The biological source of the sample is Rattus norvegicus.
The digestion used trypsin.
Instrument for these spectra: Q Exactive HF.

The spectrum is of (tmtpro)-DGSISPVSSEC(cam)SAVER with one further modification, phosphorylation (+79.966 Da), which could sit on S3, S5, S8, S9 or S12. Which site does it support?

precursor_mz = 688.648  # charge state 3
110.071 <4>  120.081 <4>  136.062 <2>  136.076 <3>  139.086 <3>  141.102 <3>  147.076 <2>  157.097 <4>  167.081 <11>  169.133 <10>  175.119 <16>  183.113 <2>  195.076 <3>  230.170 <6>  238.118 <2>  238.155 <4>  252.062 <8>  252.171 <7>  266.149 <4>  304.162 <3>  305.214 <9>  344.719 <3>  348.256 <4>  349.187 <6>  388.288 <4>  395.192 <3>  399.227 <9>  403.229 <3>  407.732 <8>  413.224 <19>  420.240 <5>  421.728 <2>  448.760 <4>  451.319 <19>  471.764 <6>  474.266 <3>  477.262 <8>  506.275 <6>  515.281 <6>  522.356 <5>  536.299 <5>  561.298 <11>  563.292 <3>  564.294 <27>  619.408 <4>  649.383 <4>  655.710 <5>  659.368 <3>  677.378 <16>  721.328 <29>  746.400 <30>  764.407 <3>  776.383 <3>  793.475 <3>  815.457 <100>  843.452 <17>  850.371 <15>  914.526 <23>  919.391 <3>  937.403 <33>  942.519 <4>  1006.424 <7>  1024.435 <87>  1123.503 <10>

ion(s): b3 at 564.294 and b4 at 677.378 | fits: S5 | does not fit: S3. y9 at 1024.435 and y10 at 1123.503 will fit S5 but will not fit S8. S5 fits y8 at 937.403, y9 at 1024.435 and y10 at 1123.503; the alternative, S9, fails to. The site is S5, and the peptide is written (tmtpro)-DGSIS(ph)PVSSEC(cam)SAVER.

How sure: secure, 99%
Fragment ions: y9 at 1024.435; y8 at 937.403; b5-H3PO4 at 746.400; y6 at 721.328; b3 at 564.294; b6-H3PO4 at 843.452; y1 at 175.119; b4 at 677.378; y7 at 850.371; y5 at 561.298; y10 at 1123.503; tag ion at 305.214; b2 at 477.262; y9-H2O at 1006.424; b1 at 420.240; a3 at 536.299; b7-H3PO4 at 942.519; a4 at 649.383; b4-H2O at 659.368; y4 at 474.266; y3 at 403.229; y2 at 304.162; y8-H2O at 919.391